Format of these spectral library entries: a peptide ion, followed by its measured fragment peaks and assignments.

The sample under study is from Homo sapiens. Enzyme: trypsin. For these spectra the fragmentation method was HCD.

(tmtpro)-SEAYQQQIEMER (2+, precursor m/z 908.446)
136.075 11 imm. Y
175.119 42 y1
227.748 15
230.171 20
257.123 12
305.215 19 tag ion
364.251 11 a1
392.247 20 b1
435.202 22 y3
451.322 17
521.291 16 b2
532.303 10
564.239 10 y4
592.326 25 b3
617.392 11
645.389 19
755.391 19 b4
777.480 30
876.984 32
883.450 14 b5
1039.503 14
1040.508 19
1062.495 10
1108.582 34
1225.567 14
1296.613 25
1297.596 13
1425.636 9
1587.713 10
1592.839 13
1638.732 19
1639.713 12
1641.734 10
1642.734 15
1643.747 18
1654.752 35
1655.750 77
1656.750 100
1659.756 69
1660.763 80
Confidence: confident

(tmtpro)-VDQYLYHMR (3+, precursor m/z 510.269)
110.071 20 imm. H
119.049 3
136.075 100 imm. Y
166.061 2
175.119 20 y1
188.648 4
193.108 3
222.112 10 y3^2
247.107 2
249.159 4
269.106 6 HM internal
273.134 3 YH-CO internal
284.103 3
289.132 4 y2-NH3
301.129 14 YH internal
303.644 4 y4^2
305.215 6 tag ion
306.159 14 y2
374.203 3
376.289 6 a1
404.284 21 b1
414.213 5 LYH internal
426.191 9 y3-NH3
432.169 3 YHM internal
443.218 22 y3
519.310 46 b2
536.337 19
589.253 6 y4-NH3
606.280 52 y4
619.374 9 a3
647.368 49 b3
702.337 3 y5-NH3
719.364 28 y5
765.408 3
782.436 8 a4
810.431 14 b4
882.426 10 y6
923.513 3 b5
993.458 3 y7-NH3
1125.511 3 y8
Confidence: confident

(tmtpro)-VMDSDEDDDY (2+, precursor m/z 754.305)
117.551 11
136.075 90 imm. Y
152.709 11
165.055 23
181.547 10
182.081 44 y1
185.055 29 DS-H2O internal
200.195 10
203.066 19 DS internal
227.067 15 DE-H2O internal
227.755 45
231.061 33 DD internal
245.076 17 DE internal
251.102 14
253.121 12
262.071 21
297.108 21 y2
305.215 21 tag ion
307.059 12
318.396 10
360.103 14 DED internal
376.290 17 a1
404.284 95 b1
535.324 47 b2
650.351 71 b3
737.388 30 b4
852.408 100 b5
909.564 11
1201.300 15
Confidence: confident

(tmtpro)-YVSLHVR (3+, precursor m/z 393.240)
110.071 60 imm. H
116.070 3
136.075 32 imm. Y
142.097 3
158.092 5 y1-NH3
173.128 10
175.119 43 y1
206.126 38 y3^2
209.139 13 HV-CO internal
220.645 9
237.134 15 HV internal
251.150 8 LH internal
257.161 5 y2-NH3
262.668 4 y4^2
274.187 33 y2
304.231 3
305.215 27 tag ion
306.185 3 y5^2
320.171 6 SLH-H2O internal
338.182 15 SLH internal
376.209 4
411.245 58 y3
437.250 6 VSLH internal
440.283 34 a1
467.274 3
468.278 100 b1
507.303 3 y4-NH3
524.329 22 y4
539.352 6 a2
567.346 32 b2
593.350 4 y5-H2O
594.333 6 y5-NH3
611.360 52 y5
626.384 4 a3
636.368 15 b3-H2O
654.378 26 b3
710.429 18 y6
739.466 2 a4
767.462 3 b4
873.492 6
Confidence: confident

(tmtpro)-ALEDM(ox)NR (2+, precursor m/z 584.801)
110.071 7
158.092 4 y1-NH3
175.119 21 y1
227.747 12
227.762 6
230.171 5
232.141 4
272.136 5 y2-NH3
286.152 5
289.162 7 y2
372.199 39 y3-CH4SO
376.254 13 b1
436.196 8 y3
451.323 6
487.226 7 y4-CH4SO
489.339 7 b2
495.291 6
517.285 23
531.303 5
544.291 5
551.223 4 y4
552.803 100 parent-CH4SO^2
577.286 4
618.378 8 b3
705.411 10 a4
729.355 5 y6-CH4SO
733.406 28 b4
897.372 5
930.446 6
932.459 6
942.464 15
943.458 33
944.458 38
947.469 26
948.473 28
949.475 37
977.467 5 b6-NH3
1008.457 6
1012.482 7
1013.485 7
Confidence: confident